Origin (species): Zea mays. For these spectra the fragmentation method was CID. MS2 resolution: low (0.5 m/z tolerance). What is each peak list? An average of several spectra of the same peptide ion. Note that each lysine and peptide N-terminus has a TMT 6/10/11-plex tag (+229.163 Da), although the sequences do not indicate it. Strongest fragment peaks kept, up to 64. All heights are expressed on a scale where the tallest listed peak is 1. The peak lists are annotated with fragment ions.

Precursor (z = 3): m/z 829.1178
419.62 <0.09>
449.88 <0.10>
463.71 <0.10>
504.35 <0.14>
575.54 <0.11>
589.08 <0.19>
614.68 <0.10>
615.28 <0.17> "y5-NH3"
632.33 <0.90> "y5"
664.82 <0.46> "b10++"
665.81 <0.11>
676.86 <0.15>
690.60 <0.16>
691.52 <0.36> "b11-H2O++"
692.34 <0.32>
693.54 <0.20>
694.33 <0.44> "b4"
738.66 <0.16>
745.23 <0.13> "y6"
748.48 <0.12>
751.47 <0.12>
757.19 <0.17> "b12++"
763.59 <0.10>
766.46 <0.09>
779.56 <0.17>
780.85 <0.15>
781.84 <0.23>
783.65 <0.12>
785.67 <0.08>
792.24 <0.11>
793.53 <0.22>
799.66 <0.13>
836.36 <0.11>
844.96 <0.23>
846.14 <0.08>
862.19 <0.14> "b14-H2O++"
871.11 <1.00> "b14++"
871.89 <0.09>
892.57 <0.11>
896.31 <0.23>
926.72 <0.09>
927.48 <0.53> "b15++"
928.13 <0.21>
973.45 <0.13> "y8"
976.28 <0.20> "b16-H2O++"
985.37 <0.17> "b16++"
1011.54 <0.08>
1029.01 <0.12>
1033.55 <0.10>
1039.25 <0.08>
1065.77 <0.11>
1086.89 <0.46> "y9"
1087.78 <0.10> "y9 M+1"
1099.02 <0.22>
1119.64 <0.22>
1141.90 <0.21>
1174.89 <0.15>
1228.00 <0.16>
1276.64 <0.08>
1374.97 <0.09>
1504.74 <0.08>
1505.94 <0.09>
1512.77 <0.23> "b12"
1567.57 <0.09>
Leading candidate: YDEGLPPILTALEVLDNDIR - 0.90
Modifications: only the fixed ones
Elemental formula: C109[13C]4H182N25[15N]O36
Monoisotopic mass: 2484.3315 Da
Matched intensity: 46%